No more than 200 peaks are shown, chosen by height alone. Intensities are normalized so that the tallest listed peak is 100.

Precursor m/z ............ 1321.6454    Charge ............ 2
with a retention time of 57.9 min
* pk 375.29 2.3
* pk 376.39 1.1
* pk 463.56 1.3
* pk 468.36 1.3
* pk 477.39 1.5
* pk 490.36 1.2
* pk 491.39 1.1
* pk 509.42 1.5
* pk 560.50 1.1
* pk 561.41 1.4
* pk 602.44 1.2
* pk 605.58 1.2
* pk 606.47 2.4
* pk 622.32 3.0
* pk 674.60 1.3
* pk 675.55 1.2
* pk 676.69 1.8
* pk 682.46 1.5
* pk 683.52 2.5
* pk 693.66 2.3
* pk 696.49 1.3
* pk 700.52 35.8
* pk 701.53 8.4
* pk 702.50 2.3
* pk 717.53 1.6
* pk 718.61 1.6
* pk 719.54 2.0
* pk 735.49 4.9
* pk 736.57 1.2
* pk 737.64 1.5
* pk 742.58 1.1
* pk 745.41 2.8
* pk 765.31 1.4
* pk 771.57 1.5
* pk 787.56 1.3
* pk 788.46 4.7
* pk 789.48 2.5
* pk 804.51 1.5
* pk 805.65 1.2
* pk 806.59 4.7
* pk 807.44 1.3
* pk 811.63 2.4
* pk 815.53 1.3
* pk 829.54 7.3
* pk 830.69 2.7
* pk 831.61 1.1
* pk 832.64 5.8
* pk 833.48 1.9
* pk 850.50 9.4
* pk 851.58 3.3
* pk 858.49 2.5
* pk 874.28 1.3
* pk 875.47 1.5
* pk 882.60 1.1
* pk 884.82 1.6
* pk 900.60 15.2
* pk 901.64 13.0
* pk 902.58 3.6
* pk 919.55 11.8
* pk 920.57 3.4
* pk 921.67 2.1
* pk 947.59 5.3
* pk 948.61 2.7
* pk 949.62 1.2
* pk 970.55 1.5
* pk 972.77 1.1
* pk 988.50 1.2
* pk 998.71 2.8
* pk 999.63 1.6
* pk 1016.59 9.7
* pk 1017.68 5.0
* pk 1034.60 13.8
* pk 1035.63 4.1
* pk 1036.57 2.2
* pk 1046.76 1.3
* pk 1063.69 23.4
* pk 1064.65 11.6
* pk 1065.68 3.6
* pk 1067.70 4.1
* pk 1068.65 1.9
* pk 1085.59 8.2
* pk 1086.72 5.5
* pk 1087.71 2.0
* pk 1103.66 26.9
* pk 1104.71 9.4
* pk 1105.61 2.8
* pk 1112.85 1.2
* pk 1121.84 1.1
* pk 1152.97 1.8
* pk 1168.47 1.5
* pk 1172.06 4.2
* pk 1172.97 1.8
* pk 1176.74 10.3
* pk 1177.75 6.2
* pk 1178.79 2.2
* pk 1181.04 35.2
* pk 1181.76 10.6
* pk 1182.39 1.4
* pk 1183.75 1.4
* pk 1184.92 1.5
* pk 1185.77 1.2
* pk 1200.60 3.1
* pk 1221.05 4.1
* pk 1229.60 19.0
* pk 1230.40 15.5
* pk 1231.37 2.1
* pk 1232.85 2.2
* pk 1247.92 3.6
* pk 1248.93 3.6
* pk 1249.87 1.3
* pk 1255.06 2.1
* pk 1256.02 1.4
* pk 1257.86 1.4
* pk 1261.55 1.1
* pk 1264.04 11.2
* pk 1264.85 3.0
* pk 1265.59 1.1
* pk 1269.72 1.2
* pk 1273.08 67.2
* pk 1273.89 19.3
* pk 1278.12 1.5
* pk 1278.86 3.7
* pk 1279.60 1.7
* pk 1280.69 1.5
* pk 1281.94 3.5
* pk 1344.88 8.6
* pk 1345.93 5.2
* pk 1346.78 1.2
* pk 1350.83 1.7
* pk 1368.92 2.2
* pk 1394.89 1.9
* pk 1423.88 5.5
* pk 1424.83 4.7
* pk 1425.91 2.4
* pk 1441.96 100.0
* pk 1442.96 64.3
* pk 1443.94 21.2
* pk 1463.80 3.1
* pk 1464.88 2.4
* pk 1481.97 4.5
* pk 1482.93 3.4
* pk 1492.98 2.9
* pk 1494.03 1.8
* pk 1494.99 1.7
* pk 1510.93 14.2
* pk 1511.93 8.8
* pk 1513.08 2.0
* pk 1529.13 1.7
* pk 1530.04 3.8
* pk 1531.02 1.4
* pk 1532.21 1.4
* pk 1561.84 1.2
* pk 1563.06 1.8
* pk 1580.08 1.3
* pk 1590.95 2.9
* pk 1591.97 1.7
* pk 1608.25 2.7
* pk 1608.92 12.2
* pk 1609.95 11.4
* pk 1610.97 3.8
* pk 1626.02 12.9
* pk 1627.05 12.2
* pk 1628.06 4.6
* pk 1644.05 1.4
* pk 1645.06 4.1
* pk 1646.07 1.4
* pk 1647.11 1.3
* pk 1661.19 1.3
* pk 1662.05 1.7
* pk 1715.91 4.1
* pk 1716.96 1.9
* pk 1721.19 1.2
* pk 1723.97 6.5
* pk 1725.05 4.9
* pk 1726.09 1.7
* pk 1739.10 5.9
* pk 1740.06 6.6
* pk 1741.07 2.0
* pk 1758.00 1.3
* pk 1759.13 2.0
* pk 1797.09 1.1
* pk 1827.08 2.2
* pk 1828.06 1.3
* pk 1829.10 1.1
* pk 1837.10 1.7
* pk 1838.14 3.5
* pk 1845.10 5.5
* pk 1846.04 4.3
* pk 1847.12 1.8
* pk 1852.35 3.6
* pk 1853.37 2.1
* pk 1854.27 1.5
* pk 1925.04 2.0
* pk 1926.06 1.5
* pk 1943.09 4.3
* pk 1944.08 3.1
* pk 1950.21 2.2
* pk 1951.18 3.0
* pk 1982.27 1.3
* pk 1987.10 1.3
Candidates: {"SPPGPQELLDS[+79.9663]PPALYAEPLDSLR": "very likely, 95%"}
Modified residues: phosphorylation on S11
Molecular formula: C115H181N28O41P
Theoretical neutral mass: 2641.2677 Da
Matched intensity: 63%
Cleavages seen: 13 of 23
Termini: one end was not made by the enzyme
Order not shown by the fragments: S1-E7, P19-D21, S22-R24
Peaks accounted for: {"375.29": "y3", "683.52": "y6-NH3", "700.52": "y6", "701.53": "y6 13C", "788.46": "b8-H2O", "806.59": "b8", "807.44": "b8 13C", "811.63": "y7-H2O", "829.54": "y7", "830.69": "y7 13C", "900.60": "y8", "919.55": "b9", "920.57": "b9 13C", "1016.59": "b10-H2O", "1034.60": "b10", "1035.63": "b10 13C", "1063.69": "y9", "1064.65": "y9 13C", "1103.66": "b11-H3PO4", "1104.71": "b11-H3PO4 13C", "1176.74": "y10", "1177.75": "y10 13C", "1181.04": "y21²⁺ or y22-H3PO4²⁺", "1200.60": "b12-H3PO4", "1229.60": "y22²⁺ or y23-H3PO4²⁺", "1247.92": "y11", "1273.08": "prec-H3PO4²⁺", "1344.88": "y12", "1345.93": "y12 13C", "1368.92": "b14-H3PO4", "1423.88": "y13-H2O", "1441.96": "y13", "1442.96": "y13 13C", "1481.97": "b15-H3PO4", "1482.93": "b15-H3PO4 13C", "1510.93": "y14-H3PO4", "1511.93": "y14-H3PO4 13C", "1590.95": "y14-H2O", "1591.97": "y14-H2O 13C", "1608.92": "y14", "1609.95": "y14 13C", "1626.02": "y15-H3PO4", "1627.05": "y15-H3PO4 13C", "1645.06": "b16-H3PO4", "1646.07": "b16-H3PO4 13C", "1715.91": "b17-H3PO4", "1716.96": "b17-H3PO4 13C", "1723.97": "y15", "1739.10": "y16-H3PO4", "1740.06": "y16-H3PO4 13C", "1845.10": "b18-H3PO4", "1846.04": "b18-H3PO4 13C", "1943.09": "b18", "1944.08": "b18 13C", "1950.21": "y17", "1951.18": "y17 13C"}

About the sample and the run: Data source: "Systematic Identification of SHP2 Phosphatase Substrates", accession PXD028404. This sample is of Homo sapiens origin. Sample details: strain: HEK293 SHP2 knockout; material: cells; genotype: wild-type SHP2; treatment: EGF. The digest was prepared with trypsin. Mass spectrometer: LTQ Orbitrap Velos. Fragmentation method: CID. Fragment m/z values are accurate only to about 0.5.